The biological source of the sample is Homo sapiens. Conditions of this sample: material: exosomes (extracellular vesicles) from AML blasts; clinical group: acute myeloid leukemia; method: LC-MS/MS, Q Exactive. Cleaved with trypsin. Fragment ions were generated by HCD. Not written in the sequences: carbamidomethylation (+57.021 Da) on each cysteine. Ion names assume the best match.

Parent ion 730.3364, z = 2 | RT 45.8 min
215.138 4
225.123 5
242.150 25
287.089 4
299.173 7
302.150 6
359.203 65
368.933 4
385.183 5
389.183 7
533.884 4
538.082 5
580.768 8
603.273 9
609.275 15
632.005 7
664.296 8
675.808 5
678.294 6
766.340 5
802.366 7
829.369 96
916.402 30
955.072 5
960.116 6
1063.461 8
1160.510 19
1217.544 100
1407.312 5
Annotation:
y3 +PSR	359.203
y5 +ED	603.273
y7 +PE	829.369
y8 +S	916.402
y9 +F	1063.461
y10 2+ +P	580.768
y11 +G	1217.544
y11 2+	609.275
b2 +LQ	242.150
b3 +G	299.173
y12-H2O 2+	664.296
b2-NH3	225.123
int(GPF)	302.150
int(GPFS)	389.183
Sequences that fit:
* LQGPFSPEEDPSR picked at isotope +1 [0.90]
Modifications: none; Molecular formula: C63H95N17O23; Monoisotopic mass: 1457.6787 Da; Matched intensity: 81%; From protein: Beta-1,3-N-acetylglucosaminyltransferase manic fringe (MFNG, O00587); Order taken from the database: L1-Q2, P7-E8, E9-D10, P11-R13